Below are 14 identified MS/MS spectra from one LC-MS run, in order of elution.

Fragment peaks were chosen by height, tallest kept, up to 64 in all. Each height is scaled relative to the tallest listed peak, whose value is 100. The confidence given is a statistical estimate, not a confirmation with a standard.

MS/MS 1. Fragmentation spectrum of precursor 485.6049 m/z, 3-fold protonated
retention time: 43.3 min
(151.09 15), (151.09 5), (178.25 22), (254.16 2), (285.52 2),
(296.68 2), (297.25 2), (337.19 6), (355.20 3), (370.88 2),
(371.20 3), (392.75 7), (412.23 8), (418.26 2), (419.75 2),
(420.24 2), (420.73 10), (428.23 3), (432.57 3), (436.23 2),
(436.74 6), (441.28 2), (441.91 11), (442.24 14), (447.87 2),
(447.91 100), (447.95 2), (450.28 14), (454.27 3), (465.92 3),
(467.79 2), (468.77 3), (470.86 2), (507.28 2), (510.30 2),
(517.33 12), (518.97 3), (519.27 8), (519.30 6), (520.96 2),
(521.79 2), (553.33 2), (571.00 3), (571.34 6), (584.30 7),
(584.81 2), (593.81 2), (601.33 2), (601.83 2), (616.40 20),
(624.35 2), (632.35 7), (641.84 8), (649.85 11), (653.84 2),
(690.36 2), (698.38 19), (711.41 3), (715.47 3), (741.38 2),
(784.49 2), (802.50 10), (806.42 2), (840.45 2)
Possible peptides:
#1 RPRNLGELCQRL - 0.90
Theoretical neutral mass: 1453.7936 Da
Assigned peaks: [(519.27, "y4"), (632.35, "y5"), (601.33, "y10++"), (649.85, "y11++"), (254.16, "b2"), (412.23, "b7++"), (468.77, "b8++"), (584.30, "b10++"), (507.28, "b4-NH3"), (806.42, "b7-NH3"), (653.84, "b11-NH3++"), (601.83, "y10++ isotope")]

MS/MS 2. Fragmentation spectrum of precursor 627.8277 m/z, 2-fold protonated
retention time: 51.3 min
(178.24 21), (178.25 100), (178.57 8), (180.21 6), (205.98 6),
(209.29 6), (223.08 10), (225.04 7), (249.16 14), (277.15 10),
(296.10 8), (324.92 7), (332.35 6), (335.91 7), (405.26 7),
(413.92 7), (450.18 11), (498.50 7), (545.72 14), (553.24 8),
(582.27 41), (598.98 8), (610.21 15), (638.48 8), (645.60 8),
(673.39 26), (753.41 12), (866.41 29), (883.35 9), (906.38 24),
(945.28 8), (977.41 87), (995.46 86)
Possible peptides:
#1 RYFDGNLEKL - 0.90
Theoretical neutral mass: 1253.6404 Da
Assigned peaks: [(673.39, "y6"), (582.27, "b4"), (866.41, "b7"), (995.46, "b8")]

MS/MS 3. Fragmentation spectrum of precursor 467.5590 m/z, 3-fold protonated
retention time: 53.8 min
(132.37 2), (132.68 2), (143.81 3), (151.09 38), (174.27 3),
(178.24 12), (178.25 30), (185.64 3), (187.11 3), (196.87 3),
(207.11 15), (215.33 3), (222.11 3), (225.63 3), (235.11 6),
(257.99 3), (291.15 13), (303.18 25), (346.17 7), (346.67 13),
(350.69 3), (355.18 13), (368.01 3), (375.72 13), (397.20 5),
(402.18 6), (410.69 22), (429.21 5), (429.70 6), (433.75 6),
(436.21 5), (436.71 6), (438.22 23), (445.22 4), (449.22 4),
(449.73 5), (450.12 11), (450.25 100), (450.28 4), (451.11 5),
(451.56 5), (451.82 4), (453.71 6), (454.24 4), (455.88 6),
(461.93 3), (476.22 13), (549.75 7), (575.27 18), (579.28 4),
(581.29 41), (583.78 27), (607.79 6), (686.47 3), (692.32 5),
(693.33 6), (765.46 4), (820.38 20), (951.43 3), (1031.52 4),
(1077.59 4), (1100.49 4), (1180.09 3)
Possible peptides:
#1 SFKDVDQMFQR - 0.99
Theoretical neutral mass: 1399.6554 Da
Assigned peaks: [(303.18, "y2"), (450.25, "y3"), (225.63, "y3++"), (581.29, "y4"), (291.15, "y4++"), (355.18, "y5++"), (583.78, "y9++"), (235.11, "b2"), (692.32, "b6"), (346.67, "b6++"), (820.38, "b7"), (410.69, "b7++"), (951.43, "b8"), (476.22, "b8++"), (549.75, "b9++"), (453.71, "y7-NH3++"), (575.27, "y9-NH3++"), (346.17, "b3-NH3"), (402.18, "b7-NH3++"), (207.11, "a2")]

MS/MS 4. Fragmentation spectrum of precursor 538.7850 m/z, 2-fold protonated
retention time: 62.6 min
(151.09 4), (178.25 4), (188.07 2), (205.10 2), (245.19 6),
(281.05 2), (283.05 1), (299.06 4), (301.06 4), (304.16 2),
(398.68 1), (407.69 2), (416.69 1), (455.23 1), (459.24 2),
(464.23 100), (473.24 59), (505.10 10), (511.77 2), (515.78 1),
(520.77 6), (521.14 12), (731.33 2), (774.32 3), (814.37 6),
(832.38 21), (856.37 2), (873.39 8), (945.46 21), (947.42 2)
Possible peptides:
#1 HYLDTTTLI - 0.85
Theoretical neutral mass: 1075.5550 Da
Assigned peaks: [(245.19, "y2"), (731.33, "b6"), (832.38, "b7"), (416.69, "b7++"), (945.46, "b8"), (473.24, "b8++"), (814.37, "b7-H2O"), (407.69, "b7-H2O++"), (464.23, "b8-H2O++")]

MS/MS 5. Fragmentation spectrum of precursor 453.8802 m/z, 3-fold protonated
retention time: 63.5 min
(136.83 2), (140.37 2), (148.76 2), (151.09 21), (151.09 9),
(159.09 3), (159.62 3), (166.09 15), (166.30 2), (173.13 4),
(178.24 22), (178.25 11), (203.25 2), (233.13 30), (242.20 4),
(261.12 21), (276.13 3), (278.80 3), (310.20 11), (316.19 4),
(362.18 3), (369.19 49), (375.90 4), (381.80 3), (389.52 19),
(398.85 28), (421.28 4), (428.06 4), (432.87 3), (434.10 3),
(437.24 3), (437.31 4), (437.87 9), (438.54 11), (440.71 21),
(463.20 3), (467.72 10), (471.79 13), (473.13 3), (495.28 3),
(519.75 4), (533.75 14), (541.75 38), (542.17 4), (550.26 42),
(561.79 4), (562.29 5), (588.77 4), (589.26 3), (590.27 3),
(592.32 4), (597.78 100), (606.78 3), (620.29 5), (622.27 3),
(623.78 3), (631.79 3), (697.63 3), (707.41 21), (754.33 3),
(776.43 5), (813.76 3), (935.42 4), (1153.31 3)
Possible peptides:
#1 PYPFTHHWQF - 0.99
Theoretical neutral mass: 1358.6196 Da
Assigned peaks: [(166.09, "y1"), (550.26, "y8++"), (631.79, "y9++"), (261.12, "b2"), (440.71, "b7++"), (533.75, "b8++"), (597.78, "b9++"), (276.13, "y2-H2O"), (463.20, "y3-NH3"), (541.75, "y8-NH3++"), (588.77, "b9-H2O++"), (589.26, "b9-NH3++"), (233.13, "a2"), (620.29, "internal PFTHH"), (159.09, "Imm-W")]

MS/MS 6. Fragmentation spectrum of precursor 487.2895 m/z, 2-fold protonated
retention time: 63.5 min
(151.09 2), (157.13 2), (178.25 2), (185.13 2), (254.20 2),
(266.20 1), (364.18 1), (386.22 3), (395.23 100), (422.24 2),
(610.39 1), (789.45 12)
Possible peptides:
#1 ALPSKLPTF - 0.90
Theoretical neutral mass: 972.5644 Da
Assigned peaks: [(364.18, "y3"), (789.45, "y7"), (395.23, "y7++"), (185.13, "b2"), (610.39, "b6"), (386.22, "y7-H2O++"), (157.13, "a2")]

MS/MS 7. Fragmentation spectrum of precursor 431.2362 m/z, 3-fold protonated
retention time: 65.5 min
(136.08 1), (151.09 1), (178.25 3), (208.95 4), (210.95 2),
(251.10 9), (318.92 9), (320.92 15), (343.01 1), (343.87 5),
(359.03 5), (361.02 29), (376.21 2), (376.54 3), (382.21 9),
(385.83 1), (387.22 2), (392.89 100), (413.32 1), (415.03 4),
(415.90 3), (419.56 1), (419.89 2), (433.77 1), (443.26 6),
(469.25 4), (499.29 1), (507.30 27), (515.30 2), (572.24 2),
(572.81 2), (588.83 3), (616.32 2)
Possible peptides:
#1 DYKRLFFRF - 0.99
Theoretical neutral mass: 1290.6873 Da
Assigned peaks: [(469.25, "y3"), (616.32, "y4"), (443.26, "y6++"), (507.30, "y7++"), (588.83, "y8++"), (392.89, "y8+++"), (251.10, "a2"), (136.08, "Imm-Y")]

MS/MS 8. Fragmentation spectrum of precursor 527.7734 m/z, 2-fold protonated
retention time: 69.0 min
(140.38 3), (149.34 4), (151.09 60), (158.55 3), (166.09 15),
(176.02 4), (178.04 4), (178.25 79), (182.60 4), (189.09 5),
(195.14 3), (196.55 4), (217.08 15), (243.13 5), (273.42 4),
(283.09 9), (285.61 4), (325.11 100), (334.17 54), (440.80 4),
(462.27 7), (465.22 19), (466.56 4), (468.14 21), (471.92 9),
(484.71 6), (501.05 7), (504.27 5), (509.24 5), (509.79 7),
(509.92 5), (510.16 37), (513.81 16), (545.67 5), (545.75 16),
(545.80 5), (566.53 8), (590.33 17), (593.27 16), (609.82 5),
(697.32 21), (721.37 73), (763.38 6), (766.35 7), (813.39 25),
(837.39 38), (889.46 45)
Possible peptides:
#1 KYGIQMPAF - 0.99
Theoretical neutral mass: 1053.5317 Da
Assigned peaks: [(166.09, "y1"), (334.17, "y3"), (465.22, "y4"), (593.27, "y5"), (763.38, "y7"), (462.27, "b4"), (590.33, "b5"), (721.37, "b6"), (889.46, "b8")]

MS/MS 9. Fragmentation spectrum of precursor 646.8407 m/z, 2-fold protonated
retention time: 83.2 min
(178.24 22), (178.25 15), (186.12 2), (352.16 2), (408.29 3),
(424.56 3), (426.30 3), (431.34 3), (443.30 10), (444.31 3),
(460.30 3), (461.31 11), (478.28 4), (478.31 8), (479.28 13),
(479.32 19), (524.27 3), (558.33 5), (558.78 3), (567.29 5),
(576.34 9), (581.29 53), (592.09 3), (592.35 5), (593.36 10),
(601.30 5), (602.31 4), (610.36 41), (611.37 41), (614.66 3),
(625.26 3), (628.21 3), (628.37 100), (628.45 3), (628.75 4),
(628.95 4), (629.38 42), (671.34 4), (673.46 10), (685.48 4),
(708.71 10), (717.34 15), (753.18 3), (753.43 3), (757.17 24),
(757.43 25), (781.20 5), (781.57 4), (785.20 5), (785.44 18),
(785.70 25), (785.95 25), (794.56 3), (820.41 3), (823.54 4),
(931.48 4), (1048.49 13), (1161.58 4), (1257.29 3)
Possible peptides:
#1 VYVTIDENNIL - 0.90
Theoretical neutral mass: 1291.6660 Da
Assigned peaks: [(602.31, "y5"), (717.34, "y6"), (931.48, "y8"), (576.34, "b5"), (820.41, "b7"), (1048.49, "b9"), (1161.58, "b10"), (558.33, "b5-H2O")]

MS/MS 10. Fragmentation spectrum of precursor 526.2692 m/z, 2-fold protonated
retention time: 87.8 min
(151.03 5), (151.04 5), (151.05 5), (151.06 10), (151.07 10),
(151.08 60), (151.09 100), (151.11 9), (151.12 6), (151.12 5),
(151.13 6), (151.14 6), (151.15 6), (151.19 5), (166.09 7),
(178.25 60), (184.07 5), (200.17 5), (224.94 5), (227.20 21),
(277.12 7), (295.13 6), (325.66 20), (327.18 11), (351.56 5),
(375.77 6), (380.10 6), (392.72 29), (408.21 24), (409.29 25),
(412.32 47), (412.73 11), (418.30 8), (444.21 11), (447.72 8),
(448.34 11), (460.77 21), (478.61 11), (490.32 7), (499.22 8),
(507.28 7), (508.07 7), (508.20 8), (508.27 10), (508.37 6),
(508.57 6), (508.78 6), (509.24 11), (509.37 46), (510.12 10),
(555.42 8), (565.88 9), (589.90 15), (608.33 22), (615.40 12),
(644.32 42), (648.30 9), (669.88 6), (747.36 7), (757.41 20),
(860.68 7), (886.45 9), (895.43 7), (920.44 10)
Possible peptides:
#1 SENISLIEF - 0.99
Theoretical neutral mass: 1050.5233 Da
Assigned peaks: [(166.09, "y1"), (295.13, "y2"), (408.21, "y3"), (608.33, "y5"), (444.21, "b4"), (644.32, "b6"), (757.41, "b7"), (886.45, "b8"), (277.12, "y2-H2O")]

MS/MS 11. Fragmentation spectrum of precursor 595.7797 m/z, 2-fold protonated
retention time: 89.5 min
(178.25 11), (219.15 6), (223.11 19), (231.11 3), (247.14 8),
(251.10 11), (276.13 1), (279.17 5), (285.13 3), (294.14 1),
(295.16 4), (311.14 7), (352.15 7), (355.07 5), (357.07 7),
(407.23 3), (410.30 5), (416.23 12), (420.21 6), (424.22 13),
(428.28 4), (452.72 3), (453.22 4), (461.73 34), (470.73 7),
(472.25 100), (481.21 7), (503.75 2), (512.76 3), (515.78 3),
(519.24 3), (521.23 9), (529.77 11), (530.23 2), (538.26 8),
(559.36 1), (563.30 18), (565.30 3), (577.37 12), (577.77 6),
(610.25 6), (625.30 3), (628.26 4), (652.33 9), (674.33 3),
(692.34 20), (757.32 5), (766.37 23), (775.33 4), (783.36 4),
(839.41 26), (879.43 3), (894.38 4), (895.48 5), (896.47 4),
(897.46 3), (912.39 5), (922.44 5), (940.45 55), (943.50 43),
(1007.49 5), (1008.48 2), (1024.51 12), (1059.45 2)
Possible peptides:
#1 SYTFEFHFL - 0.99
Theoretical neutral mass: 1189.5444 Da
Assigned peaks: [(279.17, "y2"), (416.23, "y3"), (563.30, "y4"), (692.34, "y5"), (839.41, "y6"), (420.21, "y6++"), (940.45, "y7"), (470.73, "y7++"), (251.10, "b2"), (352.15, "b3"), (628.26, "b5"), (775.33, "b6"), (912.39, "b7"), (1059.45, "b8"), (530.23, "b8++"), (674.33, "y5-H2O"), (922.44, "y7-H2O"), (461.73, "y7-H2O++"), (481.21, "b4-H2O"), (610.25, "b5-H2O"), (757.32, "b6-H2O"), (894.38, "b7-H2O"), (521.23, "b8-H2O++"), (223.11, "a2"), (285.13, "internal FH")]
Probable second peptide in the scan: FYINSGTLQF (2+, m/z 595.30): y2 294.14, b2 311.14, y3 407.23, b3 424.22, b4 538.26, y5 565.30, b5 625.30, y6 652.33, y7 766.37, b7 783.36, b9 1024.51

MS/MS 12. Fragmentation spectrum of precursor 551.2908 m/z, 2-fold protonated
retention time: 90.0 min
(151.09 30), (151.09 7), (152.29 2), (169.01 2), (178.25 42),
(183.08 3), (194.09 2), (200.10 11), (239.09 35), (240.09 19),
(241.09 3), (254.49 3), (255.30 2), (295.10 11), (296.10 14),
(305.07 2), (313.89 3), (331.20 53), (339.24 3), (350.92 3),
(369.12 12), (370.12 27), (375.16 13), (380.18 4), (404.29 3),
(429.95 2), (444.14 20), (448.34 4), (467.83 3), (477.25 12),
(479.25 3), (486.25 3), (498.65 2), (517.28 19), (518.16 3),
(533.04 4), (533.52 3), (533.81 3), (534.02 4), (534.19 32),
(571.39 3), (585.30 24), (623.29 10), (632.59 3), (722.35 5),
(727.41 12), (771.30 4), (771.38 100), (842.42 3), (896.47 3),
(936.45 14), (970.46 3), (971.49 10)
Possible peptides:
#1 PYNPLWAQL - 0.99
Theoretical neutral mass: 1100.5655 Da
Assigned peaks: [(331.20, "y3"), (517.28, "y4"), (727.41, "y6"), (375.16, "b3"), (585.30, "b5"), (771.38, "b6"), (842.42, "b7")]
Probable second peptide in the scan: AYQLM[+15.9949]VDVF (2+, m/z 551.27): y3 380.18, y4 479.25, b5 623.29, b6 722.35, b8 936.45

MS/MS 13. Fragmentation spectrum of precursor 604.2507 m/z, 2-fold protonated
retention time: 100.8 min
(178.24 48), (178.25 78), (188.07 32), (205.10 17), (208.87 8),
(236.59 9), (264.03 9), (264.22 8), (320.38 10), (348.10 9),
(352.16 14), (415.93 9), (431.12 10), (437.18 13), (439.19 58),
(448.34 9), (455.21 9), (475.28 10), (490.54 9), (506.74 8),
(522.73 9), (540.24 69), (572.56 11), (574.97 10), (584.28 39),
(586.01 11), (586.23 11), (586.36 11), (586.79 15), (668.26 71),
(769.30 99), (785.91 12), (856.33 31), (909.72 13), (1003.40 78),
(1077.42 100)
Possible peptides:
#1 FEFDETSFW - 0.99
Theoretical neutral mass: 1206.4870 Da
Assigned peaks: [(205.10, "y1"), (352.16, "y2"), (439.19, "y3"), (540.24, "y4"), (668.26, "b5"), (769.30, "b6"), (856.33, "b7"), (1003.40, "b8")]

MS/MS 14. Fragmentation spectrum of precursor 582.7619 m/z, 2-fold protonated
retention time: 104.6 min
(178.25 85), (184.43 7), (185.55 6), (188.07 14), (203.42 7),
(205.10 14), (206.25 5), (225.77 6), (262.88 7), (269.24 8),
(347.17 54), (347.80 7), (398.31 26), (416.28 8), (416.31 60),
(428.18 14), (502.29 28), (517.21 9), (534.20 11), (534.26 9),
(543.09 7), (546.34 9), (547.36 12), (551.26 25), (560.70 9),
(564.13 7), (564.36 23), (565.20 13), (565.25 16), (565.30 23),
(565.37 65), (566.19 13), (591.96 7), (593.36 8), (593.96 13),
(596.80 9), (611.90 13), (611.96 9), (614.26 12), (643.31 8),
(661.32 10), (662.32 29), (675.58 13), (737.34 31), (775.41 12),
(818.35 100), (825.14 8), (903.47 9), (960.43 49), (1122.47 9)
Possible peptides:
#1 TYYWGFAAW - 0.99
Theoretical neutral mass: 1163.5076 Da
Assigned peaks: [(205.10, "y1"), (347.17, "y3"), (551.26, "y5"), (737.34, "y6"), (428.18, "b3"), (614.26, "b4"), (818.35, "b6"), (960.43, "b8")]

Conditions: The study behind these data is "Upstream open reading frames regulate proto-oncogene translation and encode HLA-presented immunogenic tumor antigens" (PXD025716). Origin (species): Homo sapiens. A protease was not used on the sample before the peptides were measured. Precursor fragmentation: CID.